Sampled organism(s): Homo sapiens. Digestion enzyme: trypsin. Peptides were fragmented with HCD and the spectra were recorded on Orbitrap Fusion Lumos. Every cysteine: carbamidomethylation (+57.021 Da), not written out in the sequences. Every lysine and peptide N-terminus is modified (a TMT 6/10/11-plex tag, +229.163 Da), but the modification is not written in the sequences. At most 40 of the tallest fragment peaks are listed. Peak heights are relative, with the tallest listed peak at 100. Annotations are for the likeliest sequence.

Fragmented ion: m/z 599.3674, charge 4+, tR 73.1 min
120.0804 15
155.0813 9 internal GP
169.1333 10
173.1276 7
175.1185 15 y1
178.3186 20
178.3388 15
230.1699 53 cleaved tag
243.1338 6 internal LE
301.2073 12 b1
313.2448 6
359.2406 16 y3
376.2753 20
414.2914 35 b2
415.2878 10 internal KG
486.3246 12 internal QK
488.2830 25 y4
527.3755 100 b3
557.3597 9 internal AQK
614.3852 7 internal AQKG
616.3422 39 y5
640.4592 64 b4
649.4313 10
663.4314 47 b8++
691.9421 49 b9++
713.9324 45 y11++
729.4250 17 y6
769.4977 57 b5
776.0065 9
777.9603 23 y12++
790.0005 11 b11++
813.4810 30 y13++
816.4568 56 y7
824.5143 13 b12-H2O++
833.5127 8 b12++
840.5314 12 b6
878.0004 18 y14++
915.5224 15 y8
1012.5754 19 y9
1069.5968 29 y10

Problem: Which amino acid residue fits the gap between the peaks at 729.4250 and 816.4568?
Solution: The spacing comes out at 87.0318. That corresponds to serine (S), residue mass 87.0320.

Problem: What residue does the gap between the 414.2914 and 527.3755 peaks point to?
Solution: Peak-to-peak difference 113.0841; matches leucine or isoleucine (L/I), residue mass 113.0841.

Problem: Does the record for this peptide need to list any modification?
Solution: Modifications to report: none.

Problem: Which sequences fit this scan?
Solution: ALLLEAQKGPVSLQEAIR (prob. 0.99)

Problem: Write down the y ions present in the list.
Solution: y1, y3, y4, y5, y6, y7, y8, y9, y10, y11, y12, y13 and y14.

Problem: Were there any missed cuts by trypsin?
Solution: Yes: after K8 (1 in all).